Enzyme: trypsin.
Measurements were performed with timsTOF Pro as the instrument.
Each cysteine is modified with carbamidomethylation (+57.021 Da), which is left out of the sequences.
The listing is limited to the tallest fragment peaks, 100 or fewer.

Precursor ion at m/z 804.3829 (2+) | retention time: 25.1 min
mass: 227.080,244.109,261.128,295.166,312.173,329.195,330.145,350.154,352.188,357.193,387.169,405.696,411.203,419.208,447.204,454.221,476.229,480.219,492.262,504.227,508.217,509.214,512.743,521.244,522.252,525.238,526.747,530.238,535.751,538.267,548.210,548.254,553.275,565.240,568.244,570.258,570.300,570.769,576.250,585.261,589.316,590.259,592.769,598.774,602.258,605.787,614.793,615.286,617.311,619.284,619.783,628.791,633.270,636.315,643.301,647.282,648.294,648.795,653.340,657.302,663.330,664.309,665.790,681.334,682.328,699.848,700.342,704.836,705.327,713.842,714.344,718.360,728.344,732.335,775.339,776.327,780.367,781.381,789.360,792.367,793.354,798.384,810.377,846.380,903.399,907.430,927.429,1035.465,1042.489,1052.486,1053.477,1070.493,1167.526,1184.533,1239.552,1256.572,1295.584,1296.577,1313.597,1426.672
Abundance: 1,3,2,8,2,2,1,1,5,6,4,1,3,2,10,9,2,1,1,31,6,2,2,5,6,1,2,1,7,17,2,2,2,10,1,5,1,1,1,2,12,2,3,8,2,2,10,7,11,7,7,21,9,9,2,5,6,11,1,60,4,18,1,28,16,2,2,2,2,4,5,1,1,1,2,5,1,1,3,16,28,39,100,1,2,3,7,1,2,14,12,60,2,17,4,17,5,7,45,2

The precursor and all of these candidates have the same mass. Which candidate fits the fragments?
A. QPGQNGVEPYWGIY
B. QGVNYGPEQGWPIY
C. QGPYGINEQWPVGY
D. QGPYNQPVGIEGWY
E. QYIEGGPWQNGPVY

The answer is QPGQNGVEPYWGIY, option A.

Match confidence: firm
Fragment ions: y2+ = 295.166 | y3+ = 352.188 | y4+ = 538.267 | y6+ = 798.384 | y7+ = 927.429 | b4+ = 411.203 | b5+ = 525.238 | b7+ = 681.334 | b8+ = 810.377 | b9+ = 907.430 | b10+ = 1070.493 | b11+ = 1256.572 | b12+ = 1313.597 | b13+ = 1426.672 | b5-NH3+ = 508.217 | b6-NH3+ = 565.240 | b7-NH3+ = 664.309 | b8-H2O+ = 792.367 | b8-NH3+ = 793.354 | b10-H2O+ = 1052.486 | b10-NH3+ = 1053.477 | b11-NH3+ = 1239.552 | b12-H2O+ = 1295.584 | b12-NH3+ = 1296.577 | a7+ = 653.340 | internal WG = 244.109 | internal YW = 350.154 | internal WGI = 357.193 | internal PYW = 447.204 | internal PYWG = 504.227 | internal PGQNGV = 553.275 | internal EPYW = 576.250 | internal PYWGI = 617.311